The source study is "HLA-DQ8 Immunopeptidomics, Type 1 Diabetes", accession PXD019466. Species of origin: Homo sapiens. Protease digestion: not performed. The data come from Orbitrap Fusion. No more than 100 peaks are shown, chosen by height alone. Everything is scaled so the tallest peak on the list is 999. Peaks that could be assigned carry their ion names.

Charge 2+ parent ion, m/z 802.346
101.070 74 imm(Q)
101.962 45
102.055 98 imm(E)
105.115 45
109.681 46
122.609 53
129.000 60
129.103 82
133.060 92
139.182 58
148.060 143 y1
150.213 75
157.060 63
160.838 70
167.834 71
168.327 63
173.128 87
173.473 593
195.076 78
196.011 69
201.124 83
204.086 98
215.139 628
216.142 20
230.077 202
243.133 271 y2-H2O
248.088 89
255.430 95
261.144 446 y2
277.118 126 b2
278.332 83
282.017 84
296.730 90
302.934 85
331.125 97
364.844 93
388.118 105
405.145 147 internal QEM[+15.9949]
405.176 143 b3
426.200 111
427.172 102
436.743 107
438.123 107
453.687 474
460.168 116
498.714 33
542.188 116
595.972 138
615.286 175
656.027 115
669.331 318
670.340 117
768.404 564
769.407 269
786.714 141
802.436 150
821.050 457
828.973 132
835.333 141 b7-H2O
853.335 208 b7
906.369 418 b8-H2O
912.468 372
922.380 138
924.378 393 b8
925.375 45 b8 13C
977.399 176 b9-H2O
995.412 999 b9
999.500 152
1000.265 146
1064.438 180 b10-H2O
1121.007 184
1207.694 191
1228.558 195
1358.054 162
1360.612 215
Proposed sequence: FEQEM[+15.9949]ATAASSSSLE (99%)
Modified residues: oxidation on M5 | Molecular formula: C65H102N16O29S | Calculated mass: 1602.6719 Da | Matched intensity: 31% | Order not fixed by the main ion series: F1-E2, E4-T7